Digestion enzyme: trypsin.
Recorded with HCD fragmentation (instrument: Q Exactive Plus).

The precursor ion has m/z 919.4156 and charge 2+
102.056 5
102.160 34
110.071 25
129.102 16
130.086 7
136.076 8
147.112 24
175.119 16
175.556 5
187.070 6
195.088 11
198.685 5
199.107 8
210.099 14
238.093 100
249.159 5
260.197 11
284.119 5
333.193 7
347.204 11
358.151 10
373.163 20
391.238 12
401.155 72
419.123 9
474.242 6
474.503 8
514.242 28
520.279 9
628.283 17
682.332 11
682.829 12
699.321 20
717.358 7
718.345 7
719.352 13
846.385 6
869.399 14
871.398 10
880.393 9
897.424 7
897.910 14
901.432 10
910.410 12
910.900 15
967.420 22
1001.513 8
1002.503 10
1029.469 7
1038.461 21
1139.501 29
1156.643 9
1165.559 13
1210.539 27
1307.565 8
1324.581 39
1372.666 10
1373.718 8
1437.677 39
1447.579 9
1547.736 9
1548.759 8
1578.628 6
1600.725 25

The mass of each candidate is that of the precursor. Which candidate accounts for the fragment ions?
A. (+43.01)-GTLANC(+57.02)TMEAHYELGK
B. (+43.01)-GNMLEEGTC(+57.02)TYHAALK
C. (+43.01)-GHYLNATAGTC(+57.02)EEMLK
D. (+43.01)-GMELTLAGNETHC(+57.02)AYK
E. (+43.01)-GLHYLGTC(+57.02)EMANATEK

Which one? C, (+43.01)-GHYLNATAGTC(+57.02)EEMLK. Match counts for b and y ions: 2 for A, 4 for B, 23 for C, 3 for D and 4 for E.

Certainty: high
Peak identities: 147.112 [y1 +K]; 260.197 [y2 +L]; 391.238 [y3 +M]; 520.279 [y4 +E]; 910.410 [y7 +TC(+57.02)E]; 967.420 [y8 +G]; 1038.461 [y9 +A]; 1139.501 [y10 +T]; 1210.539 [y11 +A]; 1324.581 [y12 +N]; 1437.677 [y13 +L]; 719.352 [y13^2]; 1600.725 [y14 +Y]; 869.399 [y15^2 +H]; 238.093 [b2 +(+43.01)-GH]; 401.155 [b3 +Y]; 514.242 [b4 +L]; 628.283 [b5 +N]; 699.321 [b6 +A]; 871.398 [b8 +TA]; 1029.469 [b10 +GT]; 1447.579 [b13 +C(+57.02)EE]; 1578.628 [b14 +M]; 129.102 [y1-H2O]; 130.086 [y1-NH3]; 1307.565 [y12-NH3]; 210.099 [a2]; 373.163 [a3]; 910.900 [precursor-NH3^2]; 419.123 [int. C(+57.02)EE]; 102.056 [imm E]; 110.071 [imm H]; 136.076 [imm Y]